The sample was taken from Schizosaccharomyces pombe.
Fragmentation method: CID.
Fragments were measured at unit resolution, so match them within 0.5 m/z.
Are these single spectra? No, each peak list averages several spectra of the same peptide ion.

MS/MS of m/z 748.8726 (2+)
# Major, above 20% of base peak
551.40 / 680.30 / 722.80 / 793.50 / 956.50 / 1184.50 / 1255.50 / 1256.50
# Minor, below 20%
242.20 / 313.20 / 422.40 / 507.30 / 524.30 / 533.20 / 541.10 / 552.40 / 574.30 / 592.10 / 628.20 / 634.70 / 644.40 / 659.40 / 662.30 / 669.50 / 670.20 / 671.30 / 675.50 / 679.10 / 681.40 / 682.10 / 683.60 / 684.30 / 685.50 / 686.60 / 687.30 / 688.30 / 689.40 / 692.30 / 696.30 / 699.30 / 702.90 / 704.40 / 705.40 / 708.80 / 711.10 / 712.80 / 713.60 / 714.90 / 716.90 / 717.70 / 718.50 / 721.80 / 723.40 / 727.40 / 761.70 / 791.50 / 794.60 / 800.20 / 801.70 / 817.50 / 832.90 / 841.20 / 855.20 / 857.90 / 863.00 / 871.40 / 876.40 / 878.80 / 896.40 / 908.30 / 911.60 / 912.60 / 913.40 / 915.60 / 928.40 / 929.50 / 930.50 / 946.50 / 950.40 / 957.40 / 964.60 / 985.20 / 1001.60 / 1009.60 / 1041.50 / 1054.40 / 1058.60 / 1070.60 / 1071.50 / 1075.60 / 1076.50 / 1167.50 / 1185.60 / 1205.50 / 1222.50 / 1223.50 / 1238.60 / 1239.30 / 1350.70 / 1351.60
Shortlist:
1. LQANNYLEEFQK | 0.99
Elemental formula: C67H101N17O22 | Share of listed intensity explained: 58% | Bonds covered: 11 of 11 | Source protein: Uncharacterized protein C11G11.07 (SPBC11G11.07, Q9USZ2)
Fragment matches: 422.40 is y3 +FQK; 551.40 is y4 +E; 680.30 is y5 +E; 793.50 is y6 +L; 956.50 is y7 +Y; 1070.60 is y8 +N; 1184.50 is y9 +N; 1255.50 is y10 +A; 692.30 is y11²⁺ +Q; 242.20 is b2 +LQ; 313.20 is b3 +A; 704.40 is b6 +NNY; 817.50 is b7 +L; 946.50 is b8 +E; 1075.60 is b9 +E; 1222.50 is b10 +F; 1350.70 is b11 +Q; 662.30 is y5-H2O; 1167.50 is y9-NH3; 1238.60 is y10-NH3; 524.30 is b5-NH3; 687.30 is b6-NH3; 928.40 is b8-H2O; 929.50 is b8-NH3; 1058.60 is b9-NH3; 1205.50 is b10-NH3; 552.40 is y4 13C; 681.40 is y5 13C; 688.30 is b6-NH3 13C; 705.40 is b6 13C; 794.60 is y6 13C; 930.50 is b8-NH3 13C; 957.40 is y7 13C; 1071.50 is y8 13C; 1076.50 is b9 13C; 1185.60 is y9 13C; 1223.50 is b10 13C; 1256.50 is y10 13C; 1351.60 is b11 13C